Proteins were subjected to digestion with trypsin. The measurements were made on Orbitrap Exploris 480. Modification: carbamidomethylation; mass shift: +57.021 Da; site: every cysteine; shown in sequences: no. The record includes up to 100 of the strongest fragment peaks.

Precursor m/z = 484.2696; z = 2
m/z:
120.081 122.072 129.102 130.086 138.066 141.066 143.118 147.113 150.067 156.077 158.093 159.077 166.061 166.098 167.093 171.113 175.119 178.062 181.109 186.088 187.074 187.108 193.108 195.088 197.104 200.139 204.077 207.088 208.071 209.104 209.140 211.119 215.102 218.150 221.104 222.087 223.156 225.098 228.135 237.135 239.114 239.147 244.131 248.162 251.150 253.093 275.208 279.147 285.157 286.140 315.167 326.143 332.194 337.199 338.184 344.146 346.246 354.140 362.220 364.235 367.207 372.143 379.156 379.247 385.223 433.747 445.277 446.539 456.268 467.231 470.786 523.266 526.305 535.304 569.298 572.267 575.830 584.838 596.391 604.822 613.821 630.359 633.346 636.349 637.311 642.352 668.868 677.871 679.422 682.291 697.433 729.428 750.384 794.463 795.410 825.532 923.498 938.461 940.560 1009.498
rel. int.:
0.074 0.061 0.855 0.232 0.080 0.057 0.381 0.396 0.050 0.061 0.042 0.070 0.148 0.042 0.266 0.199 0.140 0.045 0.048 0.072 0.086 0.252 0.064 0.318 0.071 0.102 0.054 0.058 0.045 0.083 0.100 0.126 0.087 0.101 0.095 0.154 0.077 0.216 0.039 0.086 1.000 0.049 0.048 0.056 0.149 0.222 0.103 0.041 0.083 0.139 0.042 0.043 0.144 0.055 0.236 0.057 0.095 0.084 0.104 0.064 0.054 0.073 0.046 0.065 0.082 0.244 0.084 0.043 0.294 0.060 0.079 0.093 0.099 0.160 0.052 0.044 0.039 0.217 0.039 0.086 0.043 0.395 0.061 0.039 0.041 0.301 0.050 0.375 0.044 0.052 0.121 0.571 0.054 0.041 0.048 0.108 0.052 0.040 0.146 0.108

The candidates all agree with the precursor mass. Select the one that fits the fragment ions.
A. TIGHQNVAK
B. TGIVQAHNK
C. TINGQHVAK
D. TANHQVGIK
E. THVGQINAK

The answer is E. Number of matched b and y ions: 4 for A, 3 for B, 4 for C, 2 for D and 12 for E.

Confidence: confident
Interpreted peaks: 129.102 = y1-H2O; 130.086 = y1-NH3; 147.113 = y1; 200.139 = y2-H2O; 211.119 = a2; 218.150 = y2; 221.104 = b2-H2O; 239.114 = b2; 285.157 = internal VGQ; 315.167 = y3-NH3; 332.194 = y3; 338.184 = b3; 433.747 = y8++; 445.277 = y4; 523.266 = b5; 630.359 = y6; 636.349 = b6; 729.428 = y7; 750.384 = b7